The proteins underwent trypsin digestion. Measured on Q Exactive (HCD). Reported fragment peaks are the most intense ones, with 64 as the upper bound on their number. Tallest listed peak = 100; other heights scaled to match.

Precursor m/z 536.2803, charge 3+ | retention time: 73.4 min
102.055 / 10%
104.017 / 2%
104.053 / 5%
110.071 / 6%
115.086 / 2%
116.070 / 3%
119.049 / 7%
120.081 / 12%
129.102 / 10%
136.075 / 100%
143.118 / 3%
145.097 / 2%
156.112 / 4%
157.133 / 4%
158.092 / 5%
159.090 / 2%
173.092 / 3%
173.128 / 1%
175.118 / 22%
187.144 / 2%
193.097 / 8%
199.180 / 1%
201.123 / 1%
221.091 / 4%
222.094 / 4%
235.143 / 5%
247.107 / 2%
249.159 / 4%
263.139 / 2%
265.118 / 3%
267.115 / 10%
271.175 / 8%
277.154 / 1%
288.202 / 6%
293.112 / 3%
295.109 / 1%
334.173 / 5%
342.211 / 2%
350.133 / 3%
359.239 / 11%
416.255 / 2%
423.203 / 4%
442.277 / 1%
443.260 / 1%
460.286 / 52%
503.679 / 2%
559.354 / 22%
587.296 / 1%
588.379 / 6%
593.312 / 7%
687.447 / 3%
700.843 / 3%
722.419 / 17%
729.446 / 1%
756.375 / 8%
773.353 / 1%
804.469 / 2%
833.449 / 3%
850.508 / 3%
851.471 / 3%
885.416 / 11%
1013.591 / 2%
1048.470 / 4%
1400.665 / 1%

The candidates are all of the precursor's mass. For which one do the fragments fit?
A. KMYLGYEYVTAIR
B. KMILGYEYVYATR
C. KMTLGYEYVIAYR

Selected: A, KMYLGYEYVTAIR. b and y ions matched: 11 for A, 1 for B and 1 for C.

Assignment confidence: 99%
Interpreted peaks:
- 102.055: E immonium
- 104.053: M immonium
- 136.075: Y immonium
- 145.097: internal TA-CO
- 158.092: y1-NH3
- 173.092: internal TA
- 173.128: internal VT-CO
- 175.118: y1
- 193.097: internal GY-CO
- 201.123: internal VT
- 221.091: internal GY
- 235.143: internal YV-CO
- 249.159: internal YL-CO
- 263.139: internal YV
- 265.118: internal YE-CO
- 267.115: internal MY-CO
- 271.175: y2-NH3
- 277.154: internal YL
- 288.202: y2
- 293.112: internal YE
- 295.109: internal MY
- 334.173: internal YLG
- 342.211: y3-NH3
- 350.133: internal GYE
- 359.239: y3
- 423.203: b3
- 442.277: y4-H2O
- 443.260: y4-NH3
- 460.286: y4
- 559.354: y5
- 593.312: b5
- 722.419: y6
- 756.375: b6
- 833.449: y7-H2O
- 885.416: b7
- 1048.470: b8